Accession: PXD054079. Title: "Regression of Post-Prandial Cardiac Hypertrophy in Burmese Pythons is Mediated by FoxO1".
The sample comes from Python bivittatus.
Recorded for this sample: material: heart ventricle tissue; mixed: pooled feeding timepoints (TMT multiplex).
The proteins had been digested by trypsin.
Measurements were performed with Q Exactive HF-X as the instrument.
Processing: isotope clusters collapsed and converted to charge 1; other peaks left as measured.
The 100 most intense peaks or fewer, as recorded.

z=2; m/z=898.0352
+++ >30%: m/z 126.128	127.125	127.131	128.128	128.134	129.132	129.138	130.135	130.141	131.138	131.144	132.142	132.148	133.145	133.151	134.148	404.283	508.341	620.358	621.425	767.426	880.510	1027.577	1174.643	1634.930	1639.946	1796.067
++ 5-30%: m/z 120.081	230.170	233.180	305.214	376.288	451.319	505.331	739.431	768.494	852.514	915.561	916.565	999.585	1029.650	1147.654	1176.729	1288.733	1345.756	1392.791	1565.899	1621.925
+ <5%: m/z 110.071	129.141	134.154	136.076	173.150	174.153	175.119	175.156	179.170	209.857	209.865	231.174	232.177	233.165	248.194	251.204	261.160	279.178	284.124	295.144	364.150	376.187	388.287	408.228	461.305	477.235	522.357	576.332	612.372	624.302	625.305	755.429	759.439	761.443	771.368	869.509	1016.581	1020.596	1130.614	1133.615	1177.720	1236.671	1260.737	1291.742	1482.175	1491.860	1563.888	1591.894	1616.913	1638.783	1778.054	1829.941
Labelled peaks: y1+ +K(tmtpro) = 451.319; y2+ +G = 508.341; y3+ +L = 621.425; y4+ +F = 768.494; y5+ +F = 915.561; b1+ +(tmtpro)-V = 404.283; b2+ +T = 505.331; b3+ +D = 620.358; b4+ +F = 767.426; b5+ +L = 880.510; b6+ +F = 1027.577; b7+ +F = 1174.643; a1+ = 376.288; a4+ = 739.431; a5+ = 852.514; a6+ = 999.585; int(FL-CO) = 233.165; int(FL) = 261.160; int(FF) = 295.144; int(TDF) = 364.150; int(DFL) = 376.187; int(FLF) = 408.228; int(TDFL) = 477.235; imm(F) = 120.081; intact tag = 305.214; tag reporter = 126.128; tag reporter = 127.125; tag reporter = 127.131; tag reporter = 128.128; tag reporter = 128.134; tag reporter = 129.132; tag reporter = 129.138; tag reporter = 129.141; tag reporter = 130.135; tag reporter = 130.141; tag reporter = 131.138; tag reporter = 131.144; tag reporter = 132.142; tag reporter = 132.148; tag reporter = 133.145; tag reporter = 133.151; tag reporter = 134.148; tag reporter = 134.154
Possible sequences:
- (tmtpro)-VTDFLFFLGK(tmtpro) (confidence 99%)
Monoisotopic mass: 1794.0577 Da
Precursor mass error: -1.0 ppm
Explained intensity: 76%
Bond coverage: 9 of 9
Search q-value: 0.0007
Species: Python bivittatus